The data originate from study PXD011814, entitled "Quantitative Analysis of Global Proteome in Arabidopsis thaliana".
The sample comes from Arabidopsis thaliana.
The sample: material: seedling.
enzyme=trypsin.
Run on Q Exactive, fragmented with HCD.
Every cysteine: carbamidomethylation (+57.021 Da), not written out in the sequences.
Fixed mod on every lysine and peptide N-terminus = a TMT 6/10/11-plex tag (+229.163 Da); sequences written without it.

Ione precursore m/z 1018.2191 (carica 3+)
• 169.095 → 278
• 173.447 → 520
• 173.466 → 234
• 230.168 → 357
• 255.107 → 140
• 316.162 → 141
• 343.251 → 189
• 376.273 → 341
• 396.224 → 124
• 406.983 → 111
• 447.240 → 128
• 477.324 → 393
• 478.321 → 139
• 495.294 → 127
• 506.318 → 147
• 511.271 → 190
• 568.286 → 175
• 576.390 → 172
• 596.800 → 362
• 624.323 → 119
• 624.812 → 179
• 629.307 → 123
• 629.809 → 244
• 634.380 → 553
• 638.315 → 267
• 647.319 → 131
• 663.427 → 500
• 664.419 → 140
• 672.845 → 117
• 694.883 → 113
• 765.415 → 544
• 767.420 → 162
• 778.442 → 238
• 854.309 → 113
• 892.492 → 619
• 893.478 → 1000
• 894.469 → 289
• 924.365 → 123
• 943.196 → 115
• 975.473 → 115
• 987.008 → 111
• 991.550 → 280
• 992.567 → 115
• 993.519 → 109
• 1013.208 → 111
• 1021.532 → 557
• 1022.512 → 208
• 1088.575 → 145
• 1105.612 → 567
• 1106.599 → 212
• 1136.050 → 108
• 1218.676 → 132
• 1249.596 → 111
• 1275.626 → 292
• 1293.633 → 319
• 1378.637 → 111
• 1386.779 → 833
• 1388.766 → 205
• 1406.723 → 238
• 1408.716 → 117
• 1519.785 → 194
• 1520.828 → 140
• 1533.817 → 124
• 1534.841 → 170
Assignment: LYQMQQNGTLLFPAINVNDSVTK, 99%
Modified residues: only the fixed ones; Formula: C131[13C]8H224N32[15N]2O40S; Mass error: -3.7 ppm; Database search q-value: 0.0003; Stretches of unproven order: N7-T9, P13-A14
Identified fragments:
• 169.095 → 278 (int. PA)
• 173.447 → 520 (unknown)
• 173.466 → 234 (unknown)
• 230.168 → 357 (cleaved tag)
• 255.107 → 140 (unknown)
• 316.162 → 141 (int. FPA)
• 343.251 → 189 (b1)
• 376.273 → 341 (y1)
• 396.224 → 124 (int. PAIN)
• 406.983 → 111 (unknown)
• 447.240 → 128 (unknown)
• 477.324 → 393 (y2)
• 478.321 → 139 (a2)
• 495.294 → 127 (int. PAINV)
• 506.318 → 147 (b2)
• 511.271 → 190 (unknown)
• 568.286 → 175 (unknown)
• 576.390 → 172 (y3)
• 596.800 → 362 (unknown)
• 624.323 → 119 (unknown)
• 624.812 → 179 (unknown)
• 629.307 → 123 (unknown)
• 629.809 → 244 (unknown)
• 634.380 → 553 (b3)
• 638.315 → 267 (unknown)
• 647.319 → 131 (unknown)
• 663.427 → 500 (y4)
• 664.419 → 140 (unknown)
• 672.845 → 117 (unknown)
• 694.883 → 113 (unknown)
• 765.415 → 544 (b4)
• 767.420 → 162 (y12++)
• 778.442 → 238 (y5)
• 854.309 → 113 (unknown)
• 892.492 → 619 (y6)
• 893.478 → 1000 (b5)
• 894.469 → 289 (unknown)
• 924.365 → 123 (unknown)
• 943.196 → 115 (unknown)
• 975.473 → 115 (unknown)
• 987.008 → 111 (unknown)
• 991.550 → 280 (y7)
• 992.567 → 115 (unknown)
• 993.519 → 109 (unknown)
• 1013.208 → 111 (unknown)
• 1021.532 → 557 (b6)
• 1022.512 → 208 (unknown)
• 1088.575 → 145 (y8-NH3)
• 1105.612 → 567 (y8)
• 1106.599 → 212 (unknown)
• 1136.050 → 108 (unknown)
• 1218.676 → 132 (y9)
• 1249.596 → 111 (unknown)
• 1275.626 → 292 (b9-H2O)
• 1293.633 → 319 (b9)
• 1378.637 → 111 (unknown)
• 1386.779 → 833 (y11)
• 1388.766 → 205 (unknown)
• 1406.723 → 238 (b10)
• 1408.716 → 117 (unknown)
• 1519.785 → 194 (b11)
• 1520.828 → 140 (unknown)
• 1533.817 → 124 (y12)
• 1534.841 → 170 (unknown)